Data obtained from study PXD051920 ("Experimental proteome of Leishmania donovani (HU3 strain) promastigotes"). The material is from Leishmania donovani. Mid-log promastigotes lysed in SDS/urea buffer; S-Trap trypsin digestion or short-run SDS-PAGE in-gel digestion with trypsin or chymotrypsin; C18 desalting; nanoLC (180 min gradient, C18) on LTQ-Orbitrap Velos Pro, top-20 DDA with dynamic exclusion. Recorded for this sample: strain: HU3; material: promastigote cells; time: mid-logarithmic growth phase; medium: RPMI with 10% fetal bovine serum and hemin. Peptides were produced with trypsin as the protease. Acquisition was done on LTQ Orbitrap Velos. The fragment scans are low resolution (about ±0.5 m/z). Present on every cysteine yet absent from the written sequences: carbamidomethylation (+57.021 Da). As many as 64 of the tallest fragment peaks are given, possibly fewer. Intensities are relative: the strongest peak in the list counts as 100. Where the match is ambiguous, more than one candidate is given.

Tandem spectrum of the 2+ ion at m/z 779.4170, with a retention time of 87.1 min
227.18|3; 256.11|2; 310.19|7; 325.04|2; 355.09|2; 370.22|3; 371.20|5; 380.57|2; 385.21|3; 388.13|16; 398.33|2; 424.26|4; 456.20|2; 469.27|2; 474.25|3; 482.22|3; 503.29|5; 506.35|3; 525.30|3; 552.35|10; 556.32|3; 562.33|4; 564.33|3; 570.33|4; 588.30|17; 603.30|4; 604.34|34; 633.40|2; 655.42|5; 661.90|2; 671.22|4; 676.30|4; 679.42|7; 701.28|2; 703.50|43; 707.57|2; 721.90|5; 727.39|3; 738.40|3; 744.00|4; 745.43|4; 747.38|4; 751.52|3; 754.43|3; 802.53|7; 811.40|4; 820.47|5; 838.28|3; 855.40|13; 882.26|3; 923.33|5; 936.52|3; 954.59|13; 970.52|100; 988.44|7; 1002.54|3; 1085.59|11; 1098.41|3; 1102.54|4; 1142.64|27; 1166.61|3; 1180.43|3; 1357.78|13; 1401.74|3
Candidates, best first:
  TVSQGDPAVVTELNK | confident
Modified residues: none; Monoisotopic mass: 1556.8046 Da; Mass error: +9.5 ppm; Intensity explained: 67%; Neutral mass: 1556.819 Da; Order not shown by the fragments: T1-V2, S3-Q4, P7-A8, E12-K15
Ions assigned: 503.29 = y4, 604.34 = y5 +T, 703.50 = y6 +V, 802.53 = y7 +V, 970.52 = y9 +PA, 1085.59 = y10 +D, 1142.64 = y11 +G, 1357.78 = y13 +SQ, 679.42 = y13^2+, 588.30 = b6, 855.40 = b9 +PAV, 954.59 = b10 +V, 398.33 = b4-18, 456.20 = b5-17, 570.33 = b6-18, 738.40 = b8-18, 936.52 = b10-18, 1166.61 = b12-18, 388.13 = a4